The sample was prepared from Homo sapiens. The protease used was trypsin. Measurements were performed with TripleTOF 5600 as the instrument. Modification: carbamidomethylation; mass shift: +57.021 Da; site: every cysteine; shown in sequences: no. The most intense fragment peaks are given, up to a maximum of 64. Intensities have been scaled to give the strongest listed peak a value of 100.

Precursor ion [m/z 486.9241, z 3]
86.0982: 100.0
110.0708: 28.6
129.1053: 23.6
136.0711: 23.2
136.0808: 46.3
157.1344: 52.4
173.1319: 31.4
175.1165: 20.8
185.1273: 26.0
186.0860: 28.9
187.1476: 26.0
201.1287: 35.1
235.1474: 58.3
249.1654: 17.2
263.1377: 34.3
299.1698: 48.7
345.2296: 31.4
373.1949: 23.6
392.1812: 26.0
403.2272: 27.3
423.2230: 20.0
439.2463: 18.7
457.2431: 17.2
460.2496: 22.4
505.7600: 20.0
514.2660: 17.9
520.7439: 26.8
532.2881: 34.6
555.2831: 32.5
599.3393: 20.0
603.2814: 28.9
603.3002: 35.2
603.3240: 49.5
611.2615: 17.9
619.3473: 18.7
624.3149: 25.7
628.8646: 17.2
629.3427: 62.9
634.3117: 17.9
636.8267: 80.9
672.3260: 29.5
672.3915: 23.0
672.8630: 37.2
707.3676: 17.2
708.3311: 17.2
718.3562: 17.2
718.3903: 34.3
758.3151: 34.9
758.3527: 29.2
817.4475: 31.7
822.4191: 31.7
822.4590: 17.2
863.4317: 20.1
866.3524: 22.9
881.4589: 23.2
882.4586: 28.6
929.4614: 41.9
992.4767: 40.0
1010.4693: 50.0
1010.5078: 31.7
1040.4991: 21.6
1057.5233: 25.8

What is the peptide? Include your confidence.
NAIANASTLAEVER, 0.99

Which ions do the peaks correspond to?
86.10 imm(L/I)
299.17 b3
672.86 y13++
603.30 y5
555.28 b6
817.45 y7
186.09 b2
403.23 y3
624.31 b7-H2O
175.12 y1
514.27 y4-H2O

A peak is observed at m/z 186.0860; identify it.
It is b2 at m/z 186.0860: the first 2 residues (NA), charge 1+.

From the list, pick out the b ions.
b2, b3 and b6.

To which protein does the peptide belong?
U2 small nuclear ribonucleoprotein A' (SNRPA1, P09661), residues 206 to 219.